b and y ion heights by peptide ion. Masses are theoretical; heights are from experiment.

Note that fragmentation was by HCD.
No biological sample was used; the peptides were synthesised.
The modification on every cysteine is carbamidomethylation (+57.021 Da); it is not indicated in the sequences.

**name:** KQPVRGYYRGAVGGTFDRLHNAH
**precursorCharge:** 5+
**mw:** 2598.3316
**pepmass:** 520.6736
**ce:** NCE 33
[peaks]
156.077 / 10000 y1
227.114 / 1023 y2
257.161 / 341 b2
341.157 / 454 y3
374.204 / 568 y6++
478.216 / 227 y4
505.252 / 341 y8++
584.286 / 227 y10++
591.300 / 227 y5
612.797 / 568 y11++
618.320 / 227 b17+++
662.331 / 114 y12++
664.326 / 227 y18+++
670.354 / 227 b18+++
708.048 / 227 b19+++
726.361 / 227 y14++
749.382 / 795 y20+++
753.735 / 1023 b20+++
791.749 / 227 b21+++
END

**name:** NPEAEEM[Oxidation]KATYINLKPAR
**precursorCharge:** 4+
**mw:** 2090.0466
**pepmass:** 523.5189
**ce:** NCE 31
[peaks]
172.108 / 200 y3++
175.119 / 1100 y1
236.156 / 300 y4++
246.156 / 200 y2
292.698 / 400 y5++
343.209 / 10000 y3
349.719 / 1100 y6++
406.261 / 2000 y7++
425.591 / 200 y11+++
471.304 / 2800 y4
473.203 / 500 b8++
487.793 / 2500 y8++
508.721 / 300 b9++
538.317 / 8999 y9++
560.631 / 200 y14+++
573.835 / 9502 y10++
584.310 / 600 y15+++
584.388 / 1700 y5
627.324 / 500 y16+++
637.883 / 300 y11++
640.777 / 500 b11++
659.675 / 1600 y17+++
697.319 / 200 b12++
698.431 / 4099 y6
810.882 / 300 b14++
811.515 / 1500 y7
945.398 / 200 b8
974.578 / 600 y8
1075.626 / 400 y9
END

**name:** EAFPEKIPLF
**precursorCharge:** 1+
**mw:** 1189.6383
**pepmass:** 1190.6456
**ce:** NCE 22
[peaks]
574.251 / 100 b5
617.402 / 200 y5
702.346 / 900 b6
815.430 / 10000 b7
843.497 / 700 y7
990.566 / 200 y8
1025.567 / 1000 b9
END